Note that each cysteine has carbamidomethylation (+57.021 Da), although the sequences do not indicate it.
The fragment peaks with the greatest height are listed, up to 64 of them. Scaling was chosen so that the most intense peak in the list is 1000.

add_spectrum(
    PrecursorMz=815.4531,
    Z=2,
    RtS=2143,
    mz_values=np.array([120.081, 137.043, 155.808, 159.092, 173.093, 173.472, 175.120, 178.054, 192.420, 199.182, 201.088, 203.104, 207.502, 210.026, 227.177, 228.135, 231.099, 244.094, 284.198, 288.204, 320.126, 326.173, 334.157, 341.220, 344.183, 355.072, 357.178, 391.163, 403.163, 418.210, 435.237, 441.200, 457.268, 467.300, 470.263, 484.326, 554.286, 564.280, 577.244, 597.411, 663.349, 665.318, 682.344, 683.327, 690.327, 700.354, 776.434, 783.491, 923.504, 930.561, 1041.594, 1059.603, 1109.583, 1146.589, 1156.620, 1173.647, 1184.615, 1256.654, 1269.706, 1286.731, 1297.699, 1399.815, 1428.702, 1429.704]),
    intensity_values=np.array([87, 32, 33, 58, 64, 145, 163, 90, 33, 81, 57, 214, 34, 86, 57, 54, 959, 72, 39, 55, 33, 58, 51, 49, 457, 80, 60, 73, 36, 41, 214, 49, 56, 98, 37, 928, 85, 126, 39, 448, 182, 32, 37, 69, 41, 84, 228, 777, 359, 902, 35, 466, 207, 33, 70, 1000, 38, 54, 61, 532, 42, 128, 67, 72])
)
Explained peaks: 120.081: immonium F | 159.092: immonium W | 175.120: y1 | 199.182: IL-28 internal | 203.104: a2 | 227.177: IL internal | 228.135: LN internal | 231.099: b2 | 244.094: NE internal | 288.204: y2 | 326.173: b3-18 | 334.157: FW internal | 341.220: ILN internal | 344.183: b3 | 357.178: LNE internal | 391.163: NEF internal | 457.268: b4 | 467.300: y4-17 | 470.263: EILN internal | 484.326: y4 | 554.286: b5-17 | 577.244: NEFW internal | 597.411: y5 | 682.344: b6-18 | 683.327: b6-17 | 700.354: b6 | 783.491: y6 | 930.561: y7 | 1041.594: y8-18 | 1059.603: y8 | 1146.589: b9 | 1156.620: y9-17 | 1173.647: y9 | 1269.706: y10-17 | 1286.731: y10 | 1399.815: y11
Top hit: TEILNEFWLPVIR 0.99
Mods: none | Monoisotopic mass: 1628.8926 Da | Precursor error: -0.6 ppm | Intensity explained: 77% | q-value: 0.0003 | Observed mass: 1628.892 Da | Stretches of unproven order: T1-E2, P10-V11

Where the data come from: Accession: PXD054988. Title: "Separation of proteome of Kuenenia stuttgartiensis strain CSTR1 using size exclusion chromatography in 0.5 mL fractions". The sample derives from Candidatus Kuenenia stuttgartensis. Recorded for this sample: run type: fraction series; strain: CSTR1; material: cell extract; extract: size exclusion fraction F3 (0.5 mL); fraction: F3. Peptides were generated by digestion with trypsin. Fragment spectra were generated by HCD and measured on Orbitrap Fusion.